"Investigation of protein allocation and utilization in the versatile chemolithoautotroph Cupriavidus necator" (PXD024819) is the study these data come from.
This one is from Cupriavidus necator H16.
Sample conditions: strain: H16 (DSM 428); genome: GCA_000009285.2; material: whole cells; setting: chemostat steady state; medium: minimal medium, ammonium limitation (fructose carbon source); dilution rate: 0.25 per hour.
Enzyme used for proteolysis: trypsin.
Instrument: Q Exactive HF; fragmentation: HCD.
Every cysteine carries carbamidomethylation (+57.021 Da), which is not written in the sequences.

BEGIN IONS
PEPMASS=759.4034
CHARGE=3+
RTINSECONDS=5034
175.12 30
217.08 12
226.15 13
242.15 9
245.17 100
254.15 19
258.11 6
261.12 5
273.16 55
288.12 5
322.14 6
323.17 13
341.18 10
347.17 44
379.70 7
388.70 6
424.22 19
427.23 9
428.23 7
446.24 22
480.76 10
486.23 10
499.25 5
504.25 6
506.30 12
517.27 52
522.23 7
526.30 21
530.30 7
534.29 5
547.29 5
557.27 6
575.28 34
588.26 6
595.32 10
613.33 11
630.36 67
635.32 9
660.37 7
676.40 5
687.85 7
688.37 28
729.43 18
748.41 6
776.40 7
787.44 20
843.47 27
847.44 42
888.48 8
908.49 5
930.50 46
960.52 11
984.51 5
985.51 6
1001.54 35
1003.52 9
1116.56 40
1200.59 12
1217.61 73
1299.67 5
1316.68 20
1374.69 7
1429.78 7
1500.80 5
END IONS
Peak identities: 175.12 -> y1, 217.08 -> int(TD), 245.17 -> a2, 254.15 -> int(PGV), 273.16 -> b2, 288.12 -> int(TDA), 322.14 -> int(SYA), 341.18 -> int(PGVS), 347.17 -> y3, 427.23 -> b4, 428.23 -> y4-H2O, 446.24 -> y4, 504.25 -> int(PGVSY), 517.27 -> y5, 526.30 -> b5, 575.28 -> int(PGVSYA), 595.32 -> b6-H2O, 613.33 -> b6, 630.36 -> y6, 729.43 -> y7, 776.40 -> b7, 843.47 -> y8, 847.44 -> b8, 930.50 -> y9, 960.52 -> b9, 984.51 -> y10-NH3, 1001.54 -> y10, 1116.56 -> y11, 1200.59 -> y12-NH3, 1217.61 -> y12, 1299.67 -> y13-NH3, 1316.68 -> y13, 1429.78 -> y14, 1500.80 -> y15
Best hit: [Delta:H(2)C(2)]-VFPGVSYALVTDASNVIAVGDR (confidence 70%)